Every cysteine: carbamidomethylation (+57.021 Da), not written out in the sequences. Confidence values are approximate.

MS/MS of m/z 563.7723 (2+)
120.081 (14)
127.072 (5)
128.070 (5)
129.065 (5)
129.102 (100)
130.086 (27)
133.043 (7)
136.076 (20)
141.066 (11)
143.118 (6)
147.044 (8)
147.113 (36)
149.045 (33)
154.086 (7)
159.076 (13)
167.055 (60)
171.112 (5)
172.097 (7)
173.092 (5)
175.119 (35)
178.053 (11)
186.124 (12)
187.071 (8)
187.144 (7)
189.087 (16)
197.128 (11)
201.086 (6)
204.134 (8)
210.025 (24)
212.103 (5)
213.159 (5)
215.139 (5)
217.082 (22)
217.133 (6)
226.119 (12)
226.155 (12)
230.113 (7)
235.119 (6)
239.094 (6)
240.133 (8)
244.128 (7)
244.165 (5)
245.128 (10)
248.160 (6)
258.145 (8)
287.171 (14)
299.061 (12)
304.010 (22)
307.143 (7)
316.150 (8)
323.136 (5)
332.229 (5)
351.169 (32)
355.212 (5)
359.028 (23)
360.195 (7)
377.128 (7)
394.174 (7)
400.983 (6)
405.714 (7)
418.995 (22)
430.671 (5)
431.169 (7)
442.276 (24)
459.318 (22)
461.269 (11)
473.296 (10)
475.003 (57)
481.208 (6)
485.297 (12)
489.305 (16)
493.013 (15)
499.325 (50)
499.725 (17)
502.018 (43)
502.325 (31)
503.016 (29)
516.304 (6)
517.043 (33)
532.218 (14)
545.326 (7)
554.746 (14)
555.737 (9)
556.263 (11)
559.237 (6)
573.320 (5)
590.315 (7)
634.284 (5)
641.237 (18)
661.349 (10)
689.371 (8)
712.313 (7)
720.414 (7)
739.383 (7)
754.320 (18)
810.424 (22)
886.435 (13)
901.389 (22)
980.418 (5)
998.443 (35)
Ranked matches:
1. KPFICSSCK, 0.99
Calculated monoisotopic mass: 1125.5311 Da
Mass error: -0.9 ppm
Matched intensity: 22%
Taxon: Homo sapiens
Precursor neutral mass: 1125.530 Da
What each peak is: [(120.081, "F immonium"), (129.102, "y1-H2O+"), (130.086, "y1-NH3+"), (133.043, "C(cam) immonium"), (147.113, "y1+"), (226.155, "b2+"), (307.143, "y2+"), (355.212, "b3-H2O+"), (394.174, "y3+"), (481.208, "y4+"), (499.725, "y8++"), (641.237, "y5+"), (754.320, "y6+"), (901.389, "y7+"), (998.443, "y8+")]

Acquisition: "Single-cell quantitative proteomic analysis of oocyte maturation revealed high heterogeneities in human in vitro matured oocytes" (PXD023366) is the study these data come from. The analysed material came from Homo sapiens. Single oocytes lysed in RapiGest, reduced with DTT, alkylated with iodoacetamide, digested with trypsin, desalted on StageTips; label-free LC-MS/MS on a Q Exactive HF. Sample details: material: oocyte (single cell); time: metaphase II; treatment: in vitro maturation. Protease: trypsin. For these measurements the instrument was Q Exactive HF and fragmentation was done by HCD.